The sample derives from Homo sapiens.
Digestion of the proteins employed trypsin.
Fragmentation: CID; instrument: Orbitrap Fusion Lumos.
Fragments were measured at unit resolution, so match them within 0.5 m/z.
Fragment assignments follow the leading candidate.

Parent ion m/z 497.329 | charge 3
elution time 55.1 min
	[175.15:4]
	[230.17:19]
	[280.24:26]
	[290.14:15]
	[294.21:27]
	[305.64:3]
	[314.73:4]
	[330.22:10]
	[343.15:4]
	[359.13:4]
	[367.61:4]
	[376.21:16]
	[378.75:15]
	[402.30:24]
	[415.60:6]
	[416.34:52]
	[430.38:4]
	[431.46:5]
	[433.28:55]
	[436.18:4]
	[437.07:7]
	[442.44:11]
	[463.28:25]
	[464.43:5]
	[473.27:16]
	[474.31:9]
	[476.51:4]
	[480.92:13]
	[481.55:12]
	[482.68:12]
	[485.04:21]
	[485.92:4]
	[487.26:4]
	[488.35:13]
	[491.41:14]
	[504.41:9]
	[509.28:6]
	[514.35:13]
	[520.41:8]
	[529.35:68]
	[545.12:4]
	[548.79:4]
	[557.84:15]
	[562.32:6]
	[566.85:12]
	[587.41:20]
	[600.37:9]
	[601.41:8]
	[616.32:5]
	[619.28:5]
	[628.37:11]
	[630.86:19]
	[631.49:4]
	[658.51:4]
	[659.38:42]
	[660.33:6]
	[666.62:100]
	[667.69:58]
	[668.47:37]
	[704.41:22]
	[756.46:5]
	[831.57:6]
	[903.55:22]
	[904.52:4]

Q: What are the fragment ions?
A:
- b1^2, 294.21
- y4^2, 330.22
- y1, 376.21
- b3^2, 416.34
- y2, 463.28
- y2 isotope, 464.43
- parent-H2O^3, 491.41
- b5^2, 514.35
- b6^2, 557.84
- y3, 562.32
- b1, 587.41
- y4, 659.38
- y4 isotope, 660.33
- b3, 831.57
- y6, 903.55
- y6 isotope, 904.52

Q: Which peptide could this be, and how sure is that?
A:
  (+229.16)-K(+229.16)PFPVSK(+229.16)	almost certain

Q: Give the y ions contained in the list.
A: y1, y2, y3, y4 and y6.

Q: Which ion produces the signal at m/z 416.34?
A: The identity of the m/z 416.34 peak is b3^2: the first 3 residues (KPF), charge 2+.